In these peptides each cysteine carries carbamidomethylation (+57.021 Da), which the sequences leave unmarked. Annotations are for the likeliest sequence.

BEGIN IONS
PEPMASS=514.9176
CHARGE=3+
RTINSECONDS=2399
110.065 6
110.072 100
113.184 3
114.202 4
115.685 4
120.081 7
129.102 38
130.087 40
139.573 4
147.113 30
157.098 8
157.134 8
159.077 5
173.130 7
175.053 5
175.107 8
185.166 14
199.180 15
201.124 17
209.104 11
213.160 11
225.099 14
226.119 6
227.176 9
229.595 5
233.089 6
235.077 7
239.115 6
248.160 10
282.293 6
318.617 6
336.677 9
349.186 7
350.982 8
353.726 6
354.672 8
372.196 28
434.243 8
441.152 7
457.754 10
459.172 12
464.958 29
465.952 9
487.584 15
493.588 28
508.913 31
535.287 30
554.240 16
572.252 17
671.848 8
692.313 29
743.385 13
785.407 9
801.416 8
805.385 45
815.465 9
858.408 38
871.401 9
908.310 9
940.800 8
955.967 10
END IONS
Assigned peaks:
110.072,imm(H)
129.102,y1-H2O
130.087,y1-NH3
147.113,y1
173.130,SL-CO internal
199.180,LL-CO internal
201.124,SL internal
209.104,AH internal
225.099,b2
227.176,LL internal
235.077,SM[+15.9949] internal
239.115,HT internal
248.160,y2
336.677,y5²⁺
372.196,y6²⁺
434.243,y3
441.152,b4-H2O
459.172,b4
493.588,precursor-CH4SO³⁺
508.913,precursor-H2O³⁺
535.287,y4
554.240,b5-H2O
572.252,b5
743.385,y6
858.408,y7
871.401,b8
Putative IDs:
1. HSM[+15.9949]SLLDAHTWTK - very high, 99%
Formula: C67H103N19O21S | Error: +0.8 ppm | Share of listed intensity explained: 62% | Bond coverage: 10 of 12 | Protein match: Dual specificity protein phosphatase 21 (DUSP21, Q9H596) | Species: Homo sapiens | Measured neutral mass: 1541.731 Da

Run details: The sample under study is from Homo sapiens. Fragmentation used: HCD.